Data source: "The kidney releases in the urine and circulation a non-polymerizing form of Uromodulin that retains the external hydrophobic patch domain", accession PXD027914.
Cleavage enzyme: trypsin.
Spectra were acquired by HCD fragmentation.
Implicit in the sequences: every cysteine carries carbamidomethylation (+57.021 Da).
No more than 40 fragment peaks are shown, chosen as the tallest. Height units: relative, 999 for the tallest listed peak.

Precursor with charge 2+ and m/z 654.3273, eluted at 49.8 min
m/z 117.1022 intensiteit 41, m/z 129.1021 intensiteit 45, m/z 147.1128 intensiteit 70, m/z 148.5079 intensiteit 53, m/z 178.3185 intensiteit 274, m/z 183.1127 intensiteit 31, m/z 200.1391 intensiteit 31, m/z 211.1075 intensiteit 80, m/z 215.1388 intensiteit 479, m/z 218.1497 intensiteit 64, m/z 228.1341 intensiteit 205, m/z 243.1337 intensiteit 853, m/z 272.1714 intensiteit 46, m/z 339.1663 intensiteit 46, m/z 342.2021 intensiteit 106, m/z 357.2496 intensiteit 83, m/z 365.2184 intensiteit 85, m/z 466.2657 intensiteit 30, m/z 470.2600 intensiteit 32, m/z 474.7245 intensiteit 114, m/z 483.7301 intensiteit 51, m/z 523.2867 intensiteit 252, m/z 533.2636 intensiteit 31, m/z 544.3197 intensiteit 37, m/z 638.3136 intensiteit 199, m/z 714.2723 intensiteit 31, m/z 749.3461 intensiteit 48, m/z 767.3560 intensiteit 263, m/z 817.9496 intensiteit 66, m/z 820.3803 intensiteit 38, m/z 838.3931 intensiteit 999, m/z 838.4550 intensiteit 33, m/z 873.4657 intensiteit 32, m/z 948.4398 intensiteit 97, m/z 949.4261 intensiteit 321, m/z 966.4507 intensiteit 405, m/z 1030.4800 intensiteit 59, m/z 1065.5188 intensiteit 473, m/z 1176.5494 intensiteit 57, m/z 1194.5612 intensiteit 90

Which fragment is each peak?
147.11 = y1+ +K; 218.15 = y2+ +A; 365.22 = y3+ +F; 466.27 = y4+ +T; 523.29 = y5+ +G; 638.31 = y6+ +D; 767.36 = y7+ +E; 838.39 = y8+ +A; 966.45 = y9+ +Q; 483.73 = y9++; 1065.52 = y10+ +V; 533.26 = y10++; 1194.56 = y11+ +E; 243.13 = b2+ +LE; 342.20 = b3+ +V; 470.26 = b4+ +Q; 129.10 = y1-H2O+; 200.14 = y2-H2O+; 749.35 = y7-H2O+; 820.38 = y8-H2O+; 948.44 = y9-H2O+; 949.43 = y9-NH3+; 474.72 = y9-H2O++; 1176.55 = y11-H2O+; 215.14 = a2+; 228.13 = VQ internal

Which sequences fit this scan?
  LEVQAEDGTFAK	firm

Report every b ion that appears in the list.
b2, b3 and b4.

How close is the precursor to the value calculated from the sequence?
Compared with the calculated m/z (654.3275), the error amounts to -0.3 ppm.